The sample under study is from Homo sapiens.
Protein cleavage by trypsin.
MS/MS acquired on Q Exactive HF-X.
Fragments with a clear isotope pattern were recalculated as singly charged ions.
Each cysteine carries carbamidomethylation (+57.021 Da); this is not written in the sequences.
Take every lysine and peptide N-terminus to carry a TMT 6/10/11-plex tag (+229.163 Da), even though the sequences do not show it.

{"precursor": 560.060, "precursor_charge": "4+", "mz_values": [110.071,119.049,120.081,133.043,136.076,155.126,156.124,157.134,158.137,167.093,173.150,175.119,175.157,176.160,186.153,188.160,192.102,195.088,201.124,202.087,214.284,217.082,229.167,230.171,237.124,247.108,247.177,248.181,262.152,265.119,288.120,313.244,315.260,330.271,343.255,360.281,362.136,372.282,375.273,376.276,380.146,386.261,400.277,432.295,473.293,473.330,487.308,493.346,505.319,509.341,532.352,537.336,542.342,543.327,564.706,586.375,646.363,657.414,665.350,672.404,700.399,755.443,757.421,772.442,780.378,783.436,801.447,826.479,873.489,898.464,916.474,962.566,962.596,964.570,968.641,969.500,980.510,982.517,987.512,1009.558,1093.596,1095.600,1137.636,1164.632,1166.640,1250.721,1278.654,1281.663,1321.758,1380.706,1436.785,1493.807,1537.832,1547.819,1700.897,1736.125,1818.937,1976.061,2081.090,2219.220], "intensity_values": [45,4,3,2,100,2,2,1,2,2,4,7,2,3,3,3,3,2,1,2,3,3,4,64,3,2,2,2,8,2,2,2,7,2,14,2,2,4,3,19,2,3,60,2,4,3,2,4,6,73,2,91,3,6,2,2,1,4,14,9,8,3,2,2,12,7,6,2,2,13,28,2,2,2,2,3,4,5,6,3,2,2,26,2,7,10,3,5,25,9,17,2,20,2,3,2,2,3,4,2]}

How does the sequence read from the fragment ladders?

The precursor has m/z 560.060 and charge 4+, which gives a neutral mass of 2236.211 Da.

y series from the C-terminal end, starting value H2O + H+ (19.018):
y1 376.276: +357.258 = K(+229.16)
y2 505.319: +129.043 = E
y3 665.350: +160.031 = C(+57.02)
y4 780.378: +115.028 = D
y5 1137.636: +357.258 = K(+229.16)
y6 1250.721: +113.085 = L/I
y7 1321.758: +71.037 = A
y8 1436.785: +115.027 = D
y9 1537.832: +101.047 = T
y10 1700.897: +163.065 = Y
From the end of the y ladder to the whole peptide (MH+): 536.32 = a gap, left open

b series, reading in from the N-terminus, initial value a proton (1.007):
b1 343.255: +342.248 = L/I with the terminal +229.16
b2 400.277: +57.022 = G
b3 537.336: +137.059 = H
b4 700.399: +163.063 = Y
b5 801.447: +101.048 = T
b6 916.474: +115.027 = D
b7 987.512: +71.038 = A

The peptide matched here is LGHYTDAIKDCEK; its mass is calculated as 2236.213 Da. These steps cannot tell L from I.

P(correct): 99%
Peak assignments:
- 136.076: immonium Y
- 537.336: b3
- 509.341: a3
- 230.171: whole tag
- 400.277: b2
- 110.071: immonium H
- 916.474: b6
- 1137.636: y5
- 1321.758: y7
- 1537.832: y9
- 376.276: y1
- 1436.785: y8
- 665.350: y3
- 343.255: b1
- 898.464: b6-H2O
- 780.378: y4
- 1250.721: y6
- 672.404: a4
- 700.399: b4
- 783.436: b5-H2O
- 315.260: a1
- 801.447: b5
- 505.319: y2
- 987.512: b7
- 372.282: a2
- 657.414: int. DAIK
- 473.293: int. KD
- 237.124: int. YT-CO
- 1700.897: y10
- 217.082: int. TD
- 969.500: b7-H2O
- 288.120: int. TDA
- 362.136: int. YTD-H2O
- 586.375: int. IKD
- 167.093: int. GH-CO
- 380.146: int. YTD
- 487.308: y2-H2O
- 247.108: int. YT-H2O
- 265.119: int. YT
- 195.088: int. GH
- 133.043: immonium C(cam)